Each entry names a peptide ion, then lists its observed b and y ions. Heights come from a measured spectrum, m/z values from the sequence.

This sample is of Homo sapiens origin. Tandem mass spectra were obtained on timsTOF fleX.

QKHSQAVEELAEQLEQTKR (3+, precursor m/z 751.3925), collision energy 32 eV
404.262 = 50 (y3)
519.254 = 60 (b9++)
532.320 = 62 (y4)
551.796 = 86 (y9++)
608.338 = 100 (y10++)
611.315 = 83 (b11++)
661.363 = 57 (y5)
779.416 = 83 (b7)
796.407 = 52 (b14++)
860.929 = 51 (b15++)
902.505 = 60 (y7)
908.458 = 81 (b8)
998.508 = 40 (y17++)
1031.548 = 24 (y8)
1037.501 = 79 (b9)

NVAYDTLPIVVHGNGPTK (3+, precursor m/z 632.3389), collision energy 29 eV
285.156 = 30 (b3)
402.235 = 70 (y4)
448.219 = 36 (b4)
559.819 = 66 (y11++)
666.885 = 100 (y13++)
710.358 = 35 (y7)
724.399 = 28 (y14++)
805.930 = 41 (y15++)
809.426 = 29 (y8)
841.449 = 84 (y16++)
890.983 = 56 (y17++)
908.495 = 36 (y9)
987.515 = 39 (b9)
1021.579 = 9 (y10)
1118.632 = 25 (y11)
1231.716 = 35 (y12)

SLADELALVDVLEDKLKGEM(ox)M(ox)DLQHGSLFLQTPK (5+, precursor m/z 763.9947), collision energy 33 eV
272.160 = 62 (b3)
387.187 = 75 (b4)
423.758 = 100 (y7++)
467.274 = 54 (y8++)
516.230 = 42 (b5)
586.356 = 31 (y5)
629.314 = 82 (b6)
700.351 = 83 (b7)
813.435 = 85 (b8)
933.540 = 35 (y8)
982.466 = 67 (y17++)
990.562 = 54 (y9)
1027.531 = 67 (b10)